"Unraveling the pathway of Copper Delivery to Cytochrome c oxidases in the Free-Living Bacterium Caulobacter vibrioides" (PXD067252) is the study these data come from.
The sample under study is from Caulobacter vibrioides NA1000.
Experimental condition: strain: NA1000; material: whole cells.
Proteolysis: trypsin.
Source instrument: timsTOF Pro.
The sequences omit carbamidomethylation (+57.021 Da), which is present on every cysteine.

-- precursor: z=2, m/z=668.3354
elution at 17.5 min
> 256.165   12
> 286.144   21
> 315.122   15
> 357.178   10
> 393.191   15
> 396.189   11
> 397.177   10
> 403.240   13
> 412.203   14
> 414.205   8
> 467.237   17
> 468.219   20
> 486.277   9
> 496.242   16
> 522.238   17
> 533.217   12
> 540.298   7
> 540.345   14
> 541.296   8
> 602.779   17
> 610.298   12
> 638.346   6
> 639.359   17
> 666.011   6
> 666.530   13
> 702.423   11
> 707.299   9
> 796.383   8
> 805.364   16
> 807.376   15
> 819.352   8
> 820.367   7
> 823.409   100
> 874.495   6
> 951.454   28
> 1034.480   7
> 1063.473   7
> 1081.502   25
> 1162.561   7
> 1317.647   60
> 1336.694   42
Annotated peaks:
y4	540.30
y7 +PGE	823.41
y7++	412.20
y8 +Q	951.45
b3 +VGV	256.17
b8	796.38
y8-H2O++	467.24
y9-NH3	1063.47
y10-NH3	1162.56
y11-NH3++	610.30
b5-NH3	496.24
internal-VEQ	357.18
Top hit: VGVEQPGEHEVR (high, 90%)
Modifications: none | Precursor error: -1.2 ppm | Matched intensity: 35% | Bonds covered: 4 of 11 | Protein: Conserved hypothetical membrane protein (CCNA_03846, A0A0H3CG67) | Species: Caulobacter vibrioides | Neutral mass: 1334.656 Da | Residues the ladder does not order: V1-V3, P6-E8, H9-R12